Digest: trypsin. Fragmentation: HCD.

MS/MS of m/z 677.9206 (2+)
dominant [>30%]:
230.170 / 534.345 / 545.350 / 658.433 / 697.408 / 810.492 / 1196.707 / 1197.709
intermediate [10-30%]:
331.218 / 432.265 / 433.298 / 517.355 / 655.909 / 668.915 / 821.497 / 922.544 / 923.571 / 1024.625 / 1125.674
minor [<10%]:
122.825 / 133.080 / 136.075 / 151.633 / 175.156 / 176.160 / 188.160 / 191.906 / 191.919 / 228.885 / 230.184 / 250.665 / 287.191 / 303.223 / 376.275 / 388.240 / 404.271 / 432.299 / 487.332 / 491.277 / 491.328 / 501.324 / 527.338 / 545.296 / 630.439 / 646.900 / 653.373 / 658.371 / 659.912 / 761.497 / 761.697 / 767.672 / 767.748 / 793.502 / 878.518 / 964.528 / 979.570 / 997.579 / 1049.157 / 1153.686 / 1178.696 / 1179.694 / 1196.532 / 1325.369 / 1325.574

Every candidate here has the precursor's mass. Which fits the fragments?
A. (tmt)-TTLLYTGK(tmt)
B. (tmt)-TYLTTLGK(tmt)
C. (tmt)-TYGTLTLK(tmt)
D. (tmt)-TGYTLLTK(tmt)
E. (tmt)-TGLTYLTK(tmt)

A fits best. Ion matches (b and y): 14 for A, 6 for B, 4 for C, 6 for D and 7 for E.

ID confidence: high
Peak annotations:
376.275,y1
433.298,y2
534.345,y3
697.408,y4
810.492,y5
923.571,y6
1024.625,y7
331.218,b1
432.265,b2
545.350,b3
658.433,b4
821.497,b5
922.544,b6
979.570,b7
527.338,b3-H2O
303.223,a1
404.271,a2
517.355,a3
630.439,a4
793.502,a5
668.915,parent-H2O++
136.075,Imm-Y
230.170,tag ion